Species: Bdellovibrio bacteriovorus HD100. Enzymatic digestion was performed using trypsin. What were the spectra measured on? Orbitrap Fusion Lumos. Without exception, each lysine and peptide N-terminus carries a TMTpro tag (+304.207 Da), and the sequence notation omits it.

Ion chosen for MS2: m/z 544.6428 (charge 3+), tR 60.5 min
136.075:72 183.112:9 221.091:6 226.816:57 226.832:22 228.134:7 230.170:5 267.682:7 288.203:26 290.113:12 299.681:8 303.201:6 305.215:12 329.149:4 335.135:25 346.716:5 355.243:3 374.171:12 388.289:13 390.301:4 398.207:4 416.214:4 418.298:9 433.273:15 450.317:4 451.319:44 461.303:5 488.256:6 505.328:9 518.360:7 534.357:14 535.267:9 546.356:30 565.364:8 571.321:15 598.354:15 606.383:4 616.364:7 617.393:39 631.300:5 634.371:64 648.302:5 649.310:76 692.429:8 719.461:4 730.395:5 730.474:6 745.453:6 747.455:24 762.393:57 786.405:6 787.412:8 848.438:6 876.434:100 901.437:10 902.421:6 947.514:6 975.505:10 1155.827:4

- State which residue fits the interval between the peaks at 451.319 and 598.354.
  Gap of 147.035 observed, consistent with residue mass 147.035 for methionine (M) with oxidation.

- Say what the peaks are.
  y1 +K = 451.319, y2 +M[+15.9949] = 598.354, y2 2+ = 299.681, b1 +L = 418.298, b2 +S = 505.328, b3 +E = 634.371, b4 +I = 747.455, y2-CH4SO = 534.357, y2-CH4SO 2+ = 267.682, y4-CH4SO = 692.429, b3-H2O = 616.364, a1 = 390.301, a4 = 719.461, cleaved tag = 305.215

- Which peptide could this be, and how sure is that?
  LSEIESAM[+15.9949]K (0.98)

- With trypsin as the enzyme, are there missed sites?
  It has none.

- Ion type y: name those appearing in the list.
  y1 and y2.

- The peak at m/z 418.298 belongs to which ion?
  At m/z 418.298: b1, corresponding to the first residue (L), charge 1+.

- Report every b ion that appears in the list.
  b1, b2, b3 and b4.